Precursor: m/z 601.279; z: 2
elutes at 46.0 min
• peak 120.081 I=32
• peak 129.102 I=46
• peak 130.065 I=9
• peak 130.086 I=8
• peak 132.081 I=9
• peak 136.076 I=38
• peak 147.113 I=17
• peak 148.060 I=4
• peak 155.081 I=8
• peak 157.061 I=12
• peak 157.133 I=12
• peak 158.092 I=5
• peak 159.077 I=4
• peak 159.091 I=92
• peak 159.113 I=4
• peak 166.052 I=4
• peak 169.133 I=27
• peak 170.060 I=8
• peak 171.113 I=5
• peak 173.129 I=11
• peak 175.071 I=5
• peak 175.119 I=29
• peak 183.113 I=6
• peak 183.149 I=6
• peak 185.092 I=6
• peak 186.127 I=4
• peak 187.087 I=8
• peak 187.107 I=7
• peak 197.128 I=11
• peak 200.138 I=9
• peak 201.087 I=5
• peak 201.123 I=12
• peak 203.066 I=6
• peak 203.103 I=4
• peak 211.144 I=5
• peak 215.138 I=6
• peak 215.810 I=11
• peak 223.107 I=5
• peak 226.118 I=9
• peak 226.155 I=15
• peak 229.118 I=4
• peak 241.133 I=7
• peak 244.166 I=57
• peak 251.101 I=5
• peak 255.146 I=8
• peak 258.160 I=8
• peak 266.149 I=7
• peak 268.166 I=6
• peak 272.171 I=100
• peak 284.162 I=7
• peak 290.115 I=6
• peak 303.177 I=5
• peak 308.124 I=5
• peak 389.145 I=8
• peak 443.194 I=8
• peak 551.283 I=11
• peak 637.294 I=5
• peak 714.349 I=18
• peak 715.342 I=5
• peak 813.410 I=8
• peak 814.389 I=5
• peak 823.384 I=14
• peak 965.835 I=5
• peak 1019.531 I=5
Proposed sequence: SDWVYSGYPK
Chance of being right: 0.99
Formula: C57H76N12O17
Monoisotopic mass: 1200.5451 Da
Explained intensity: 40%
Cleavages seen: 6 of 9
Precursor neutral mass: 1200.543 Da
Ions assigned: 159.09 imm W, 244.17 y_2, 129.10 y_1-H2O, 136.08 imm Y, 714.35 y_6, 147.11 y_1, 226.16 y_2-H2O, 551.28 y_5, 389.15 b_3, 130.09 y_1-NH3, 813.41 y_7, 203.07 b_2, 290.12 YSG-H2O internal, 175.07 a_2, 308.12 YSG internal

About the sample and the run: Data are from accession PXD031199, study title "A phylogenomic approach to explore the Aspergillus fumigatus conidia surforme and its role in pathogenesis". Conditions of this sample: material: conidial surface peptides (trypsin shaving); medium: potato dextrose agar. Proteolysis: trypsin. Spectrometer: Q Exactive HF.